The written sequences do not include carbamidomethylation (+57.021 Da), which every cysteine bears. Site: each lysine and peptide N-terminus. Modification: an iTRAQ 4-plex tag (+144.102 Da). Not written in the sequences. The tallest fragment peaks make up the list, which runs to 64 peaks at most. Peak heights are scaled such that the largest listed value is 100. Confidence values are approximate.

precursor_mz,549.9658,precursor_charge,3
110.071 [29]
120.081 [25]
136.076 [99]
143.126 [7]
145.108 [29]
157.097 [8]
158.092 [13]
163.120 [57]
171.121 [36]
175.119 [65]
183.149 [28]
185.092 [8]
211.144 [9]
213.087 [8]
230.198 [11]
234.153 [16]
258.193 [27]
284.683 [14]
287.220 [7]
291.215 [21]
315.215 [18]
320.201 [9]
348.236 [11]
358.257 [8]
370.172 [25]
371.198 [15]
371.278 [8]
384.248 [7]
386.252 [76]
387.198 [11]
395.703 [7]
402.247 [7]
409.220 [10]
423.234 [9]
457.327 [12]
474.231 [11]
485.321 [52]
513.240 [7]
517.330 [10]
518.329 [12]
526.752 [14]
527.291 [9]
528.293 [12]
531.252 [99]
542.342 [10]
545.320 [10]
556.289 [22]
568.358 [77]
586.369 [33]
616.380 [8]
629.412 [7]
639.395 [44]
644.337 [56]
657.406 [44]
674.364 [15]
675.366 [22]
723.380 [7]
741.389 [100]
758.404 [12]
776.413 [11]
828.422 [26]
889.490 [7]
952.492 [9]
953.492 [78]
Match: GIAVTAYSPLGSPDR
Confidence in the match: very high
Modifications: only the fixed ones | Monoisotopic mass: 1646.8750 Da | Mass error: +0.4 ppm | Share of listed intensity explained: 64% | Protein match: Aldo-keto reductase family 1 member B7 (Akr1b7, P21300) | Protein positions: 204-218 | Protein's organism: Mus musculus | Neutral mass: 1646.876 Da
Annotated peaks: {"136.076": "Imm-Y", "145.108": "intact tag", "157.097": "internal SP-28", "158.092": "y1-17", "175.119": "y1", "183.149": "internal PL-28", "185.092": "internal SP", "211.144": "internal PL", "213.087": "internal PD", "287.220": "a2", "315.215": "b2", "358.257": "a3", "370.172": "y3-17", "371.198": "y7(2+)", "386.252": "b3", "387.198": "y3", "457.327": "a4", "474.231": "y4", "485.321": "b4", "513.240": "y5-18", "531.252": "y5", "568.358": "b5-18", "586.369": "b5", "629.412": "a6", "639.395": "b6-18", "644.337": "y6", "657.406": "b6", "723.380": "y7-18", "741.389": "y7", "828.422": "y8", "889.490": "b8-18"}

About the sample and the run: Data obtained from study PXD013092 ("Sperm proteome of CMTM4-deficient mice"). This one is from Mus musculus. The sample: material: sperm; itraq mix: Cmtm4 knockout and wild type. The proteins had been digested by trypsin. Measurements were performed with Q Exactive as the instrument.